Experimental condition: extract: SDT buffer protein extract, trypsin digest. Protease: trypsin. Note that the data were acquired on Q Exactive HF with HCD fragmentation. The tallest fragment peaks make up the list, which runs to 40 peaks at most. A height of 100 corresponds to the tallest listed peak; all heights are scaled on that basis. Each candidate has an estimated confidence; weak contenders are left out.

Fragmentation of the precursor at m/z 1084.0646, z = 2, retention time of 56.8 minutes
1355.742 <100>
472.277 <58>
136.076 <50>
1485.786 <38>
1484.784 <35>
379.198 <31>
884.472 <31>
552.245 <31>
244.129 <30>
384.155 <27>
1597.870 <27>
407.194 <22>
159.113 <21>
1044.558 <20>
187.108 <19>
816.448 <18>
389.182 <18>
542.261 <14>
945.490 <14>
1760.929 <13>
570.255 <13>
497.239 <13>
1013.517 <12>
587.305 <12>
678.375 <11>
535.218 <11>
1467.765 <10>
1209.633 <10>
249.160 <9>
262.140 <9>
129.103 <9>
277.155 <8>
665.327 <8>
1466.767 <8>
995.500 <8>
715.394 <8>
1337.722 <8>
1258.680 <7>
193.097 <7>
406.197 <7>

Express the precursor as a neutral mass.
Result 2166.115 Da; calc: (m/z − 1.00728) × 2.

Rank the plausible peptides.
SVGYYIEPTIVETKDPLDK 0.99

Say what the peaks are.
| m/z | ion |
|---|---|
| 1355.742 | y12 |
| 472.277 | y4 |
| 136.076 | Y immonium |
| 1485.786 | y13 M+1 |
| 1484.784 | y13 |
| 379.198 | a4 |
| 552.245 | b5-H2O |
| 244.129 | b3 |
| 384.155 | internal GYY |
| 1597.870 | y14 |
| 407.194 | b4 |
| 159.113 | a2 |
| 1044.558 | y9 |
| 187.108 | b2 |
| 816.448 | y7 |
| 389.182 | b4-H2O |
| 542.261 | a5 |
| 945.490 | y8 |
| 1760.929 | y15 |
| 570.255 | b5 |
| 497.239 | internal GYYI |
| 587.305 | y5 |
| 678.375 | y12(2+) |
| 1467.765 | y13-NH3 |
| 249.160 | internal YI-CO |
| 262.140 | y2 |
| 129.103 | y1-H2O |
| 277.155 | internal YI |
| 665.327 | b6-H2O |
| 1466.767 | y13-H2O |
| 715.394 | y6 |
| 1337.722 | y12-H2O |
| 1258.680 | y11 |
| 406.197 | internal YIE |

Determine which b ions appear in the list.
b2, b3, b4 and b5.

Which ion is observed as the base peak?
m/z 1355.742, ion y12, the last 12 residues (PTIVETKDPLDK), charge 1+.